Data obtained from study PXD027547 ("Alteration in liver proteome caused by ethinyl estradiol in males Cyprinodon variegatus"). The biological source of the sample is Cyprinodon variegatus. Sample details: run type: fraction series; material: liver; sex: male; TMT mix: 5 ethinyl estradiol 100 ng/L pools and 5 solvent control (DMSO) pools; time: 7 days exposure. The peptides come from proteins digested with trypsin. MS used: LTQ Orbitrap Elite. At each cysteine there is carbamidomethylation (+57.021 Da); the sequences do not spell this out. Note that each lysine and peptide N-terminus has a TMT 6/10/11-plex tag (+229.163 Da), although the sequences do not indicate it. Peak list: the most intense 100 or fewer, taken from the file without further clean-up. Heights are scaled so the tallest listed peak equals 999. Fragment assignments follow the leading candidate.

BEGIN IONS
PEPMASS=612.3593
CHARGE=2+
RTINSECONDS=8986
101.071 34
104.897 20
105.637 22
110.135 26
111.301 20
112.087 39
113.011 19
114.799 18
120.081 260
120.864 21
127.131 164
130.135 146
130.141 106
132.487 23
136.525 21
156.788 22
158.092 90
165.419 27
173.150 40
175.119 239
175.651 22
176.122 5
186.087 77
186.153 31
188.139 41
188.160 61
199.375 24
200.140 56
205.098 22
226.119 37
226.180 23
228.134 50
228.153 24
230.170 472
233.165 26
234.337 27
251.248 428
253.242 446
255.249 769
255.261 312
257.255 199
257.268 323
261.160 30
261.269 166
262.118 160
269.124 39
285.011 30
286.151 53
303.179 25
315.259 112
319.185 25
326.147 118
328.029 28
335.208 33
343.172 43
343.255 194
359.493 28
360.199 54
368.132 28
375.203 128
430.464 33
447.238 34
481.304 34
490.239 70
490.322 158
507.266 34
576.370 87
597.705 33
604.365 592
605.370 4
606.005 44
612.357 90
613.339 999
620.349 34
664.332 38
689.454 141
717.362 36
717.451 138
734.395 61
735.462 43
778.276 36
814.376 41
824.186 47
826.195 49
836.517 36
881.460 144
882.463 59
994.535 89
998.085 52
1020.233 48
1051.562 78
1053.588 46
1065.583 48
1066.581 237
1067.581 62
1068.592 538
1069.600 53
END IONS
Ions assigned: y1 +R at 175.119, y2 +Q at 303.179, y3 +G at 360.199, y4 +F at 507.266, y5 +L at 620.349, y6 +N at 734.395, y7 +F at 881.460, b1 +L at 343.255, b2 +F at 490.322, b3 +N at 604.365, b4 +L at 717.451, y1-NH3 at 158.092, y2-NH3 at 286.151, y3-NH3 at 343.172, y4-NH3 at 490.239, y6-NH3 at 717.362, a1 at 315.259, a3 at 576.370, a4 at 689.454, precursor^2+ at 612.357, int(FNL) at 375.203, imm. Q at 101.071, imm. R-NH3 at 112.087, imm. F at 120.081, tag ion at 230.170, reporter at 127.131, reporter at 130.135, reporter at 130.141, y1 isotope at 176.122, b3 isotope at 605.370, y7 isotope at 882.463
Call: LFNLFGQR (99%)
Modified residues: only the fixed ones
Monoisotopic mass: 1222.7025 Da
Precursor mass error: +1.2 ppm
Intensity explained: 36%
Order taken from the database: none